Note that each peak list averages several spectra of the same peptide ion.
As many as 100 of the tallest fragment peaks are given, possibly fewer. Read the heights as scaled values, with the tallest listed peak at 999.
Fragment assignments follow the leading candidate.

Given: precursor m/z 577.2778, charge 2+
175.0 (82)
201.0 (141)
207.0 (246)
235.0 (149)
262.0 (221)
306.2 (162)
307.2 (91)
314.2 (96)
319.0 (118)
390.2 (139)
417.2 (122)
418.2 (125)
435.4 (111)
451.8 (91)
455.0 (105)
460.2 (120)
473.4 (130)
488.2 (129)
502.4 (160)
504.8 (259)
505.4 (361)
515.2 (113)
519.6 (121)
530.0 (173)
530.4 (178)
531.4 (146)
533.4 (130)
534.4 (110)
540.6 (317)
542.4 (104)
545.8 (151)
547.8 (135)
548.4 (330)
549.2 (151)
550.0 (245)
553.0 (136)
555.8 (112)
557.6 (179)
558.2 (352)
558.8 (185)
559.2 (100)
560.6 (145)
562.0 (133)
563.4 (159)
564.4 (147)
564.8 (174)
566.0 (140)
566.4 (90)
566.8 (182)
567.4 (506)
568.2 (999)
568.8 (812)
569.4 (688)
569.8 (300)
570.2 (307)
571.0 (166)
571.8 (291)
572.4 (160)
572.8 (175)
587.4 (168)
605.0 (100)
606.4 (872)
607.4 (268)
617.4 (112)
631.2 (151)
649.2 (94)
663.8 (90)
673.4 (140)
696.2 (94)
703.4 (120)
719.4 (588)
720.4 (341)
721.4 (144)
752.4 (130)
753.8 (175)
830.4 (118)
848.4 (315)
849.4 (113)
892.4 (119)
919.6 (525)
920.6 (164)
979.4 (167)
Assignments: precursor-H2O(2+) = 568.2, y5 = 606.4, y6 = 719.4, y8 = 919.6, y4 = 505.4, y6 iso1 = 720.4, b5 = 548.4, y7 = 848.4, y5 iso1 = 607.4, b5-H2O = 530.4, b9 = 979.4, y8 iso1 = 920.6, b3 = 306.2, b2 = 235.0, y3 = 390.2, b4-H2O = 417.2, b8 = 892.4, y7 iso1 = 849.4, b4 = 435.4, y1 = 175.0
First choice: SFAELTDQSR 0.99
Modifications: none
Elemental formula: C48H76N14O19
Bond coverage: 8 of 9
Stretches of unproven order: S1-F2

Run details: Biological source: Danio rerio. Fragmentation was carried out by CID. Fragment tolerance: 0.5 m/z.